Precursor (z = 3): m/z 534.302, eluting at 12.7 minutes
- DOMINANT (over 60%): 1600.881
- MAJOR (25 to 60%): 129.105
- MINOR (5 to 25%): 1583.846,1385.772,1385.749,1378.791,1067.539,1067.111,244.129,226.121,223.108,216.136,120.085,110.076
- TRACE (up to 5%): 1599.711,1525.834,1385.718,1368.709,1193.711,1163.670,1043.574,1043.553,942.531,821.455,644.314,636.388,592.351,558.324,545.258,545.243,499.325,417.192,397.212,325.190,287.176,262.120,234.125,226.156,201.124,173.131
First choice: SKAATVTGKLVHANFG (confidence 0.99)
Modified residues: none; Chemical formula: C71H117N21O21; Calculated mass: 1599.8733 Da; Explained intensity: 56%; Organism: Homo sapiens; Stretches of unproven order: S1-K2, A4-V6, G8-L10, A13-N14
Annotated peaks:
mz,ion
223.108,y2 +FG
545.243,y5 +HAN
644.314,y6 +V
942.531,y9 +GKL
1043.553,y10 +T
1385.749,y14
216.136,b2 +SK
287.176,b3 +A
558.324,b6 +ATV
1193.711,b12
1378.791,b14 +AN
1525.834,b15 +F
1368.709,y14-17
1600.881,p
226.121,internal AAT-18
244.129,internal AAT

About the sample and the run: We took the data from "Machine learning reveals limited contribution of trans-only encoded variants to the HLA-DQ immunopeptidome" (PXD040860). The sample originates from Homo sapiens. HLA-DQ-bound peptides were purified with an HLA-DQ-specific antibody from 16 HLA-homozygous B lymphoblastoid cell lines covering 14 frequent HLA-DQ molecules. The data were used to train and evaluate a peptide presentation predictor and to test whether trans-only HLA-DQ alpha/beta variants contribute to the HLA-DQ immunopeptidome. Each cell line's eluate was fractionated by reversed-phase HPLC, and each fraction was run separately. Recorded for this sample: run type: fraction series; strain: IHW09100; material: HLA-homozygous B lymphoblastoid cells; medium: RPMI with 15% fetal bovine serum and sodium pyruvate; extract: HLA-DQ-bound peptides (SPVL3 antibody affinity eluate); fraction: RP-HPLC fraction 19. Data were acquired on peptides that had not been treated with a protease. Data acquired on TripleTOF 5600.